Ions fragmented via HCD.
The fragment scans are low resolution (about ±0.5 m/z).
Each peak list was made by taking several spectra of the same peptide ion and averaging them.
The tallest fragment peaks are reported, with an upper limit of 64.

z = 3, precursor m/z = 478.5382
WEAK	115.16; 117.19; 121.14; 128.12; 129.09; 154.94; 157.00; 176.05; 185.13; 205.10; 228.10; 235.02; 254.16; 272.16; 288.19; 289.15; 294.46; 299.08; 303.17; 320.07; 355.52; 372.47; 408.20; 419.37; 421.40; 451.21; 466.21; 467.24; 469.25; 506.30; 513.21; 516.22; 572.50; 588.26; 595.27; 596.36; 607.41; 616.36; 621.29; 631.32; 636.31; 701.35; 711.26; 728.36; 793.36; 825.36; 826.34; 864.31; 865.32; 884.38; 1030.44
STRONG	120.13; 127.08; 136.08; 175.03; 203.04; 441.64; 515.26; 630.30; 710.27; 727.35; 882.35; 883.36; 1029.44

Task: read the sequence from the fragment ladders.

Neutral mass 1432.593 Da (precursor m/z 478.5382, 3+).

y series, read from the C-terminus, beginning at water plus a proton (19.018):
y1 175.03: +156.01 = R
y2 303.17: +128.14 = K/Q
y3 466.21: +163.04 = Y
y4 595.27: +129.06 = E
y5 710.27: +115.00 = D
y6 825.36: +115.09 = D
y7 882.35: +56.99 = G
y8 1029.44: +147.09 = F
Gap from the last y ion to MH+: 404.16 = a gap (residues unknown)

Partial sequence: {404.16}FGDDEY(K/Q)R.

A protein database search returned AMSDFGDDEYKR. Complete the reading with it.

- AMSD: calculated 404.137, observed 404.16
Calculated mass 1432.593 Da; observed 1432.593 Da.

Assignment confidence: 99%
Peak labels: 120.13 -> F immonium, 136.08 -> Y immonium, 157.00 -> y_1-H2O, 175.03 -> y_1, 185.13 -> b_2-H2O, 203.04 -> b_2, 272.16 -> b_3-H2O, 303.17 -> y_2, 441.64 -> y_7++, 466.21 -> y_3, 515.26 -> y_8++, 595.27 -> y_4, 596.36 -> y_4 M+1, 616.36 -> y_10++, 630.30 -> b_11++, 710.27 -> y_5, 711.26 -> y_5 M+1, 825.36 -> y_6, 826.34 -> y_6 M+1, 864.31 -> y_7-H2O, 865.32 -> y_7-NH3, 882.35 -> y_7, 883.36 -> y_7 M+1, 1029.44 -> y_8, 1030.44 -> y_8 M+1